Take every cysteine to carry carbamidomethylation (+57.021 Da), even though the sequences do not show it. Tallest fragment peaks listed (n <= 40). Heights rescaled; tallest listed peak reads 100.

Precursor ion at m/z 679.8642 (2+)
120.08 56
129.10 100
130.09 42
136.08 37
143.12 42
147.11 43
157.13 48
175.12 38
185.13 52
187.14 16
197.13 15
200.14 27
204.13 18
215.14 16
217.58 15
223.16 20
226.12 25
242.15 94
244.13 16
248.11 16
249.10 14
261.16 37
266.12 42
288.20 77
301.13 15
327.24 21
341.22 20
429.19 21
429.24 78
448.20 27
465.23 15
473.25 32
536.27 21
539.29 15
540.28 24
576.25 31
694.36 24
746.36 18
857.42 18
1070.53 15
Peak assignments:
147.11,y1+
261.16,y2+
429.24,y4+
694.36,y6+
857.42,y7+
185.13,b2+
242.15,b3+
129.10,y1-H2O+
130.09,y1-NH3+
244.13,y2-NH3+
540.28,y5-NH3+
157.13,a2+
226.12,int QP
266.12,int HQ
301.13,int YH
429.19,int YHQ
448.20,int FYH
576.25,int FYHQ
120.08,imm F
136.08,imm Y
Proposed peptide: LAGIFYHQPANK (99%)
Elemental formula: C64H95N17O16; Calculated monoisotopic mass: 1357.7143 Da; Precursor error: -0.3 ppm; Source protein: UDP-N-acetylmuramoyl-L-alanyl-D-glutamate--2,6-diaminopimelate ligase (murE, B4F116); Taxon: Proteus mirabilis

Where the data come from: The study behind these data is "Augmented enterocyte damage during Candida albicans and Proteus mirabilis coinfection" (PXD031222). Species in the dataset: Candida albicans and Proteus mirabilis HI4320. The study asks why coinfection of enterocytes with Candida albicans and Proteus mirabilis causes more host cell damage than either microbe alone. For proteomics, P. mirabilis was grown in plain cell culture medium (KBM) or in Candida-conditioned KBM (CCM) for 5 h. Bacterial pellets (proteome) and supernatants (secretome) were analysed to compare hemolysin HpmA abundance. Sample details: strain: HI4320; medium: KBM cell culture medium; treatment: none (unconditioned medium); time: 5 h. Protease for the digest: trypsin. For these measurements the instrument was Q Exactive HF.